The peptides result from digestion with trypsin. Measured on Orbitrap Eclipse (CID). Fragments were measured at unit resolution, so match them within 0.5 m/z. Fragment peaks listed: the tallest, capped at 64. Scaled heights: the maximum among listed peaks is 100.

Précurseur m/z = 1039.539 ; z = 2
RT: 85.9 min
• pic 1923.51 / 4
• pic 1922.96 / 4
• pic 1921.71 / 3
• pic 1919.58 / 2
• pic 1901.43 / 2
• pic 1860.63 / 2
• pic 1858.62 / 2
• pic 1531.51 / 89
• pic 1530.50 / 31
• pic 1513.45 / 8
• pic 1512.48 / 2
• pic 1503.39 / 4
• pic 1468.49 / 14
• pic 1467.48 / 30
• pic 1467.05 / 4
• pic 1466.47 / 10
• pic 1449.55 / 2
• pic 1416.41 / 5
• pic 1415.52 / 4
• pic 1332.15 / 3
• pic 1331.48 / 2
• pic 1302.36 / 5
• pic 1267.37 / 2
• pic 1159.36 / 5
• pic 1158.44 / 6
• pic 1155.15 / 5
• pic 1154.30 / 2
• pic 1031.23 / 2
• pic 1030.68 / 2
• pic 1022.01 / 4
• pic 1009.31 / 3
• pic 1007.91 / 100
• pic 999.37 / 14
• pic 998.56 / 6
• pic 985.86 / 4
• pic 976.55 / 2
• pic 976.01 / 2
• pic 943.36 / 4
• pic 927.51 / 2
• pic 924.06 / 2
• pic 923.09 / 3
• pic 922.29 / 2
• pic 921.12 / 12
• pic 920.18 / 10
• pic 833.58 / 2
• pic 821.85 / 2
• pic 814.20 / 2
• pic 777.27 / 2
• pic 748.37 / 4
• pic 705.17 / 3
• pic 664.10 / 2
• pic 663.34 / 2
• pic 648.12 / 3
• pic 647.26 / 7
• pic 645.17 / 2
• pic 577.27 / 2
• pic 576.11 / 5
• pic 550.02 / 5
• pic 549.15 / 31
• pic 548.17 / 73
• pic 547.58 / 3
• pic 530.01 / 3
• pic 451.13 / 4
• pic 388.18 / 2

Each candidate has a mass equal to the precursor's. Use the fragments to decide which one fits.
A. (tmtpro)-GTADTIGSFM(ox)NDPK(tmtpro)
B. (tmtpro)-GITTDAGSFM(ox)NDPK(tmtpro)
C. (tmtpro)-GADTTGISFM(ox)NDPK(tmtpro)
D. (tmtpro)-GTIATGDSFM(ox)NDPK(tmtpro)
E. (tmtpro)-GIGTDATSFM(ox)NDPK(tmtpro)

Result: D, (tmtpro)-GTIATGDSFM(ox)NDPK(tmtpro). How many b and y ions match? 11 for A, 12 for B, 11 for C, 14 for D and 12 for E.

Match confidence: 0.99
Fragment ions: 451.13 is y1; 663.34 is y3; 1158.44 is y7; 576.11 is b3; 647.26 is b4; 748.37 is b5; 920.18 is b7; 1154.30 is b9; 1415.52 is b11; 1530.50 is b12; 1512.48 is b12-H2O; 1513.45 is b12-NH3; 548.17 is y2 or a3; 577.27 is b3 iso1; 648.12 is b4 iso1; 1159.36 is y7 iso1